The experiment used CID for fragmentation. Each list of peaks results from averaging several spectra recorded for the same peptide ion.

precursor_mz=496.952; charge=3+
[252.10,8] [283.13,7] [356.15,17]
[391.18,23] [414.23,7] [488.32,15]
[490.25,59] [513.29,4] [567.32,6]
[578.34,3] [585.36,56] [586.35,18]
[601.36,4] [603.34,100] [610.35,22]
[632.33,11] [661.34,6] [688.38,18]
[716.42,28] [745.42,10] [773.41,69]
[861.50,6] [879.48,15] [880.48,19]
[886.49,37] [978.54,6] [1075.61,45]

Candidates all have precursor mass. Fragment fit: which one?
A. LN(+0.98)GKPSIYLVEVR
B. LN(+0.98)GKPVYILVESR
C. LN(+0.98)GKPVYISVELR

Option B: LN(+0.98)GKPVYILVESR. The b and y ion matches total 4 for A, 12 for B and 10 for C.

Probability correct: 0.99
Ions assigned: y3 = 391.18, y4 = 490.25, y5 = 603.34, y6 = 716.42, y7 = 879.48, y8 = 978.54, y9 = 1075.61, y12 2+ = 688.38, b4 = 414.23, b6 = 610.35, b7 = 773.41, b8 = 886.49, a7 = 745.42, internal PVYIL = 586.35